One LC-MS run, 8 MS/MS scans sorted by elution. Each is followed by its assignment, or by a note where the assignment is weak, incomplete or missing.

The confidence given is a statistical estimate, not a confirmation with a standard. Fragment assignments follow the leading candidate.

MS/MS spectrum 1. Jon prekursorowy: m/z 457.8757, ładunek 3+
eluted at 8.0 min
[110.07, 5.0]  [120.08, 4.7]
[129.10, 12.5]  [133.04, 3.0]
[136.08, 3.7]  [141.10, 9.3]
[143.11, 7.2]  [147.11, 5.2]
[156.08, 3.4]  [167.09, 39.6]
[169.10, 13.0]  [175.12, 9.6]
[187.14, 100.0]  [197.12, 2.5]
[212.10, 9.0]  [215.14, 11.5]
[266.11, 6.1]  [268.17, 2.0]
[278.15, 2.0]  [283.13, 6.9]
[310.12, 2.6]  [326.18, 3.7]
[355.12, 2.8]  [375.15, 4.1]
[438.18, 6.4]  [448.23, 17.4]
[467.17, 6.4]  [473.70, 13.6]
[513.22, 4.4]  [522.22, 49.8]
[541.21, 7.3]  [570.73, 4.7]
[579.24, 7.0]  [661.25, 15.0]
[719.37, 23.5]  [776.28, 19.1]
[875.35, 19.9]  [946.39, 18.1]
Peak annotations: 467.17 [y3]; 661.25 [y4]; 776.28 [y5]; 875.35 [y6]; 438.18 [y6++]; 946.39 [y7]; 473.70 [y7++]; 522.22 [y8++]; 579.24 [y9++]; 215.14 [b2]; 513.22 [y8-H2O++]; 570.73 [y9-NH3++]; 187.14 [a2]; 212.10 [internal-NP]; 310.12 [internal-DH(+57.02)]; 110.07 [imm(H)]; 133.04 [imm(C(cam))]
Best match: TINPAVDH(+57.02)C(+57.02)C(+57.02)K (confidence 0.75)

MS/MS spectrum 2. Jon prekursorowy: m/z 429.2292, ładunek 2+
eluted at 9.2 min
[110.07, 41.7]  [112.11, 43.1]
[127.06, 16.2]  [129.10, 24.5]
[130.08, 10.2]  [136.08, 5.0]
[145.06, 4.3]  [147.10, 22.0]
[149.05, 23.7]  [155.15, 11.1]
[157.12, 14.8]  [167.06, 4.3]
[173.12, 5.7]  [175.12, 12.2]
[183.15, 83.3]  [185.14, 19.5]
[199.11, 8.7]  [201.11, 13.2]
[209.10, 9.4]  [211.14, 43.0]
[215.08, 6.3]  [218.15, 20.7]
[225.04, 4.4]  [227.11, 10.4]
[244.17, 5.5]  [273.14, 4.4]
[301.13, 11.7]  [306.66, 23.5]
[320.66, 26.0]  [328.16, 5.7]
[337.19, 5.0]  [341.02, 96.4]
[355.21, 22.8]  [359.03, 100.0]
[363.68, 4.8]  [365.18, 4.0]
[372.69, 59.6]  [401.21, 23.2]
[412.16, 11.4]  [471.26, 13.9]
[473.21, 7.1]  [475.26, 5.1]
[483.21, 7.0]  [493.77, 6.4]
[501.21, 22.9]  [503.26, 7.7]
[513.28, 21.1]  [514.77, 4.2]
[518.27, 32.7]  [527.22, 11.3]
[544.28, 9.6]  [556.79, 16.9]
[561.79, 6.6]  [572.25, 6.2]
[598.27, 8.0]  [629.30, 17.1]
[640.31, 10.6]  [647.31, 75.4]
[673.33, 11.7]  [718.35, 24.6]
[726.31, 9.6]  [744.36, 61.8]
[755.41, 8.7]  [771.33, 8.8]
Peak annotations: none made
Best match: no confident match

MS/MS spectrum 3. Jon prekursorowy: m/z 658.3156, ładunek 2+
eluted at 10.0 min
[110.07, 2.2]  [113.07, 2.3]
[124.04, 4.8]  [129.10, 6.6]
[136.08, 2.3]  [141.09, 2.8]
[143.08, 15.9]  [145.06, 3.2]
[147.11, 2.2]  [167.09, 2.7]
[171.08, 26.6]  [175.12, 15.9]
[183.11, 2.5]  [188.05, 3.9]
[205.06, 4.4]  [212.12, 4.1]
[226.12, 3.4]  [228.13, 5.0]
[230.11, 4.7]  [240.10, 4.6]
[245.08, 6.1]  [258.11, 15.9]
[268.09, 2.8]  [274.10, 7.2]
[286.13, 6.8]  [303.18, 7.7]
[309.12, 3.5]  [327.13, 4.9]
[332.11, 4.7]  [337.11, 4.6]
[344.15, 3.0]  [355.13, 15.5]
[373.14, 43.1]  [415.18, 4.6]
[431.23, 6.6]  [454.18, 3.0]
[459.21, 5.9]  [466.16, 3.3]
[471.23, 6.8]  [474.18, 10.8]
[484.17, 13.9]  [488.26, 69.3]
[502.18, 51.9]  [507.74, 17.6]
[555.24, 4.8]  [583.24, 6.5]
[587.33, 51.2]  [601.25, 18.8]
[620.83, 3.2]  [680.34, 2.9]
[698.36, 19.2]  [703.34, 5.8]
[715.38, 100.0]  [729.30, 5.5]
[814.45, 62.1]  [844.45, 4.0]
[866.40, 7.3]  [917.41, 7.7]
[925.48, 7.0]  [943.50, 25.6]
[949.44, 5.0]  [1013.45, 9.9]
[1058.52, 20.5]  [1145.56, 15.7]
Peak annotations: 175.12 [y1]; 303.18 [y2]; 488.26 [y4]; 587.33 [y5]; 715.38 [y6]; 814.45 [y7]; 943.50 [y8]; 1058.52 [y9]; 1145.56 [y10]; 171.08 [b2]; 373.14 [b4]; 502.18 [b5]; 601.25 [b6]; 729.30 [b7]; 1013.45 [b10]; 471.23 [y4-NH3]; 698.36 [y6-NH3]; 925.48 [y8-H2O]; 240.10 [b3-H2O]; 355.13 [b4-H2O]; 484.17 [b5-H2O]; 583.24 [b6-H2O]; 143.08 [a2]; 230.11 [a3]; 474.18 [a5]; 145.06 [internal-GS]; 245.08 [internal-DE]; 332.11 [internal-SDE]; 344.15 [internal-DEV]
Best match: (+26.02)-SGSDEVQVGQQR (confidence 0.90)
Calculated mass: 1314.6164 Da; Error: +0.2 ppm; Matched intensity: 79%

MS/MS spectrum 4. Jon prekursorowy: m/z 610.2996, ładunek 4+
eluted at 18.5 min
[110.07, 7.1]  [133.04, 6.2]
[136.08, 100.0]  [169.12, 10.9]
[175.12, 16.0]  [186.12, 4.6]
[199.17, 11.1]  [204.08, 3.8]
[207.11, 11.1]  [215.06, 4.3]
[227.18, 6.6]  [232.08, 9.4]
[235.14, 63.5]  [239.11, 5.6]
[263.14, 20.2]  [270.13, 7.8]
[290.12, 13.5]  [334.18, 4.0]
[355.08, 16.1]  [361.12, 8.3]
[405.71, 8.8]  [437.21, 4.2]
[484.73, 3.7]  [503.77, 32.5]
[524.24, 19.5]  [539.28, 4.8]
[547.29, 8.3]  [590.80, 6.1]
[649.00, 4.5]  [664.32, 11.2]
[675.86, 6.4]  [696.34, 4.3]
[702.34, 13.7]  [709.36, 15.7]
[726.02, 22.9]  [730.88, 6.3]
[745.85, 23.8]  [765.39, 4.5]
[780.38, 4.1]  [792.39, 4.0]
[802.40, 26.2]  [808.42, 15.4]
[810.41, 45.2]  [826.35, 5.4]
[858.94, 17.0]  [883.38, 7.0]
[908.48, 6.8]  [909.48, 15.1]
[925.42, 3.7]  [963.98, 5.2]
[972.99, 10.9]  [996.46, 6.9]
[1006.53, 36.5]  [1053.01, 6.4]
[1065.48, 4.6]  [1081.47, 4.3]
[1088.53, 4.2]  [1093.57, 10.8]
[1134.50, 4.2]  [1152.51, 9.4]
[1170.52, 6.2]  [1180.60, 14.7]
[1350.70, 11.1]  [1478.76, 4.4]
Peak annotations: 175.12 [y1]; 709.36 [y5]; 810.41 [y6]; 405.71 [y6++]; 909.48 [y7]; 1006.53 [y8]; 503.77 [y8++]; 1093.57 [y9]; 547.29 [y9++]; 1180.60 [y10]; 590.80 [y10++]; 1350.70 [y12]; 675.86 [y12++]; 1478.76 [y13]; 808.42 [y14++]; 539.28 [y14+++]; 858.94 [y15++]; 908.48 [y16++]; 972.99 [y17++]; 649.00 [y17+++]; 1053.01 [y18++]; 702.34 [y18+++]; 1088.53 [y19++]; 726.02 [y19+++]; 780.38 [y20+++]; 263.14 [b2]; 334.18 [b3]; 792.39 [y6-H2O]; 730.88 [y13-H2O++]; 963.98 [y17-H2O++]; 235.14 [a2]; 204.08 [internal-AC(+57.02)-CO]; 232.08 [internal-AC(+57.02)]; 361.12 [internal-AC(+57.02)E]; 110.07 [imm(H)]; 133.04 [imm(C(cam))]; 136.08 [imm(Y)]
Best match: VYAC(+57.02)EVTHQGLSSPVTK(+58.01)SFNR (confidence 0.70)

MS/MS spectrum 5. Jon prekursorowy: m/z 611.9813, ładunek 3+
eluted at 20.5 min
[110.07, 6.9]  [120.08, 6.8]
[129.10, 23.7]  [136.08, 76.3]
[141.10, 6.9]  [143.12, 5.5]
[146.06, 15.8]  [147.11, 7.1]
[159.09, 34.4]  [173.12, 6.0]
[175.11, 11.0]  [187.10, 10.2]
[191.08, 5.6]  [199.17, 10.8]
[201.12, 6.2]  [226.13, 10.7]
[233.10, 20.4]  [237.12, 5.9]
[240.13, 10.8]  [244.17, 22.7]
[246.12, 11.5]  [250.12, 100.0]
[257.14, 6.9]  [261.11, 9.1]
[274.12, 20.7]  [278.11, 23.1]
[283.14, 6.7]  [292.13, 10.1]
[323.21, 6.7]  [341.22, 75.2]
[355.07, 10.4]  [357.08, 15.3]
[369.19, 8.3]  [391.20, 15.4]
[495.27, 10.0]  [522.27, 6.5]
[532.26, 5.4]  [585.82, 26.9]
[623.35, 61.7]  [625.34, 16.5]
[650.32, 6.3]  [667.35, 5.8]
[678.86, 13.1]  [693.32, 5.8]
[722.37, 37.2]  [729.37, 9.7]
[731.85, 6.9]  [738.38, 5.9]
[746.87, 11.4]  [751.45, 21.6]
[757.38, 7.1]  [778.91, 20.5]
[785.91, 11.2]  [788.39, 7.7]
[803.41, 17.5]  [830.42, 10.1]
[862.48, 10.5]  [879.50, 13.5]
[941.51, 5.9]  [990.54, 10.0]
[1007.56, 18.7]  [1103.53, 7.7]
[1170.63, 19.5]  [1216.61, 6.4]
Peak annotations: 147.11 [y1]; 244.17 [y2]; 341.22 [y3]; 623.35 [y6]; 751.45 [y7]; 879.50 [y8]; 1007.56 [y9]; 1170.63 [y10]; 585.82 [y10++]; 722.37 [y12++]; 778.91 [y13++]; 278.11 [b2]; 391.20 [b3]; 323.21 [y3-H2O]; 862.48 [y8-NH3]; 990.54 [y9-NH3]; 250.12 [a2]; 246.12 [internal-AW(+15.99)-CO]; 274.12 [internal-AW(+15.99)]; 283.14 [internal-PGQ]; 292.13 [internal-YQ]; 136.08 [imm(Y)]; 159.09 [imm(W)]
Best match: NYLAW(+15.99)YQQKPGQPPK (confidence 0.50)

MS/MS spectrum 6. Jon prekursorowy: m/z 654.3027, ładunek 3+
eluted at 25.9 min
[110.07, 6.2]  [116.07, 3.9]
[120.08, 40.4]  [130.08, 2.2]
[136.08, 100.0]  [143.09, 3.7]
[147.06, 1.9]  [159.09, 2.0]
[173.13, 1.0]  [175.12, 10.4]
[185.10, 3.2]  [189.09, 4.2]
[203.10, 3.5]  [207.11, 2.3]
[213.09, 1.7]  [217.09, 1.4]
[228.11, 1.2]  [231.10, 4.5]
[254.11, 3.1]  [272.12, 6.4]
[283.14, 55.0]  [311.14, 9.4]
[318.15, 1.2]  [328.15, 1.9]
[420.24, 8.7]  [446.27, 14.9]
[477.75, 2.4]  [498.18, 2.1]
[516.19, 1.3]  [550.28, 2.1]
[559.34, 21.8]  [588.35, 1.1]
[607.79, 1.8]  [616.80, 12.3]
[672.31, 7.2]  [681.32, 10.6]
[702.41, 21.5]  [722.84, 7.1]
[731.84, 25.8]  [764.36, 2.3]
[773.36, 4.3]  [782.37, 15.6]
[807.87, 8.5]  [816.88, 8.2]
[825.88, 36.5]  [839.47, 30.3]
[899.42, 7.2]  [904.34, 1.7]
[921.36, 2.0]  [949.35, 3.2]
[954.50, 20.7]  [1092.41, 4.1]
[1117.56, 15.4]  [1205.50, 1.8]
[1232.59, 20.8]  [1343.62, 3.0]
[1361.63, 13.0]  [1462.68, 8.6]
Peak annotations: 175.12 [y1]; 446.27 [y4]; 702.41 [y6]; 839.47 [y7]; 420.24 [y7++]; 954.50 [y8]; 477.75 [y8++]; 1117.56 [y9]; 1232.59 [y10]; 616.80 [y10++]; 1361.63 [y11]; 681.32 [y11++]; 1462.68 [y12]; 731.84 [y12++]; 782.37 [y13++]; 825.88 [y14++]; 899.42 [y15++]; 311.14 [b2]; 550.28 [y9-H2O++]; 607.79 [y10-H2O++]; 1343.62 [y11-H2O]; 672.31 [y11-H2O++]; 722.84 [y12-H2O++]; 773.36 [y13-H2O++]; 816.88 [y14-H2O++]; 283.14 [a2]; 189.09 [internal-ST]; 203.10 [internal-TT]; 110.07 [imm(H)]; 120.08 [imm(F)]; 136.08 [imm(Y)]
Best match: YFSTTEDYDHE(+14.02)ITGLR (confidence 0.90)
Molecular formula: C87H125N21O31; Calculated mass: 1959.8850 Da; Error: +0.6 ppm; Matched intensity: 85%

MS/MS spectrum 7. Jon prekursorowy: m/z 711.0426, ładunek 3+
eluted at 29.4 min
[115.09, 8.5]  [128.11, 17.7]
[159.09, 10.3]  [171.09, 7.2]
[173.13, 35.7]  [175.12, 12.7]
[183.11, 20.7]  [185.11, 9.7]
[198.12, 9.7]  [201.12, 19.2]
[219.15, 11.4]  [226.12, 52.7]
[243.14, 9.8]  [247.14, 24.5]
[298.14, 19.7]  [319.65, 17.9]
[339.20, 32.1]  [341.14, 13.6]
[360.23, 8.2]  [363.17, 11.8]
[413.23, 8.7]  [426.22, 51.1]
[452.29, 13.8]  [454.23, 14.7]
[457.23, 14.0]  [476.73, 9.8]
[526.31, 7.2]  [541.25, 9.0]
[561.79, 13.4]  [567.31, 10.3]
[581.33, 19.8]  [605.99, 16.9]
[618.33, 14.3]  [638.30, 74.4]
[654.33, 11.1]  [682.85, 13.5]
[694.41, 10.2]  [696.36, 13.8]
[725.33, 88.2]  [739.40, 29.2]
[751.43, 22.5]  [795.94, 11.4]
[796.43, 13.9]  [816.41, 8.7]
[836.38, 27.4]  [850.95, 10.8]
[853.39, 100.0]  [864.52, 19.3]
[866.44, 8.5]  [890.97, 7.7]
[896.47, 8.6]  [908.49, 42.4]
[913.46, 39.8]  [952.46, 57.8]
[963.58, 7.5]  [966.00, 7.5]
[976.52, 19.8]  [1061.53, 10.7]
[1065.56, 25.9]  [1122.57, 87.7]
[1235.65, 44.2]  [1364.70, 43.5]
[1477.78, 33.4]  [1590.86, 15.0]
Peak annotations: 175.12 [y1]; 426.22 [y3]; 541.25 [y4]; 638.30 [y5]; 319.65 [y5++]; 725.33 [y6]; 363.17 [y6++]; 853.39 [y7]; 952.46 [y8]; 476.73 [y8++]; 1122.57 [y10]; 561.79 [y10++]; 1235.65 [y11]; 618.33 [y11++]; 1364.70 [y12]; 682.85 [y12++]; 1477.78 [y13]; 739.40 [y13++]; 795.94 [y14++]; 908.49 [y16++]; 605.99 [y16+++]; 966.00 [y17++]; 201.12 [b2]; 896.47 [b8]; 1590.86 [b15]; 850.95 [y15-H2O++]; 183.11 [b2-H2O]; 298.14 [b3-H2O]; 173.13 [a2]; 226.12 [internal-PQ]; 243.14 [internal-LE]; 339.20 [internal-PQL]; 341.14 [internal-DPQ]; 452.29 [internal-PQLL]; 454.23 [internal-DPQL]; 581.33 [internal-PQLLE]; 694.41 [internal-PQLLEL]
Best match: VTDPQLLELGLVQSPDGH(+57.02)R (confidence 0.75)

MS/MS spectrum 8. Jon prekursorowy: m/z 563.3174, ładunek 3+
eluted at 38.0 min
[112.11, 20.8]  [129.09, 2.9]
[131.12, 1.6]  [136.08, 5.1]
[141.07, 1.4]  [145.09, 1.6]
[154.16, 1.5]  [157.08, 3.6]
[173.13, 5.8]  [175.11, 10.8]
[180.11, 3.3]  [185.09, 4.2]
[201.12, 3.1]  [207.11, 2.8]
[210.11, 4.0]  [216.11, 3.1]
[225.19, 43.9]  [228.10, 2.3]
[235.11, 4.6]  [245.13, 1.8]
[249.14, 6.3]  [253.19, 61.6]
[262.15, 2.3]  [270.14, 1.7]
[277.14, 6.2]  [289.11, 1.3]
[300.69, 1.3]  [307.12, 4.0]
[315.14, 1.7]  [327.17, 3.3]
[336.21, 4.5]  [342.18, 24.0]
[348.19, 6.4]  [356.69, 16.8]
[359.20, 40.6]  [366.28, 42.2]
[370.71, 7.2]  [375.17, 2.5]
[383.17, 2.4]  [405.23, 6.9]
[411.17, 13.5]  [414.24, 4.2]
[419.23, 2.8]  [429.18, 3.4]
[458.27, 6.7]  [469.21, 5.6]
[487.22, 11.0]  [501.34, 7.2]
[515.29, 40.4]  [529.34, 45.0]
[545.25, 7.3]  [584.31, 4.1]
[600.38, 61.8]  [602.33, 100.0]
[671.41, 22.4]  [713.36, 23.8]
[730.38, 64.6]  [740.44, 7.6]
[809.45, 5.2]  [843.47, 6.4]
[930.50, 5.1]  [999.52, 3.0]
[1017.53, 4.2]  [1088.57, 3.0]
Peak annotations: 262.15 [y2]; 359.20 [y3]; 180.11 [y3++]; 458.27 [y4]; 515.29 [y5]; 602.33 [y6]; 730.38 [y7]; 843.47 [y8]; 930.50 [y9]; 1017.53 [y10]; 1088.57 [y11]; 253.19 [b2]; 366.28 [b3]; 529.34 [b4]; 600.38 [b5]; 671.41 [b6]; 245.13 [y2-NH3]; 342.18 [y3-NH3]; 584.31 [y6-H2O]; 713.36 [y7-NH3]; 356.69 [y7-H2O++]; 999.52 [y10-H2O]; 740.44 [b7-H2O]; 112.11 [a1]; 225.19 [a2]; 501.34 [a4]; 173.13 [internal-SL-CO]; 201.12 [internal-SL]; 207.11 [internal-YA-CO]; 235.11 [internal-YA]; 348.19 [internal-IYA]; 419.23 [internal-IYAA]; 136.08 [imm(Y)]
Best match: (+26.02)-LLIYAASSLQSGVPSR (confidence 0.90)
Calculated mass: 1686.9305 Da; Error: -0.1 ppm; Matched intensity: 84%

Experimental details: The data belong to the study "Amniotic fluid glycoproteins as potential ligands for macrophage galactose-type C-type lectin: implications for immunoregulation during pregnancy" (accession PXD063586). The sample was prepared from Homo sapiens. The study tests whether human amniotic fluid glycoproteins bind the macrophage galactose-type C-type lectin (MGL, CLEC10A), a possible immunoregulatory route during pregnancy. Amniotic fluid proteins were isolated by MGL pull-down and by the GalNAc-binding lectins WFL and VVL, and identified by LC-MS/MS. MGL-isolated proteins were also separated by gel into fractions. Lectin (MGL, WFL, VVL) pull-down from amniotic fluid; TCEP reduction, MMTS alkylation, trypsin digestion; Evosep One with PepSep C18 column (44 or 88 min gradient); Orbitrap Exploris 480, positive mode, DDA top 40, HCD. Enzyme: trypsin. Acquired on Orbitrap Exploris 480.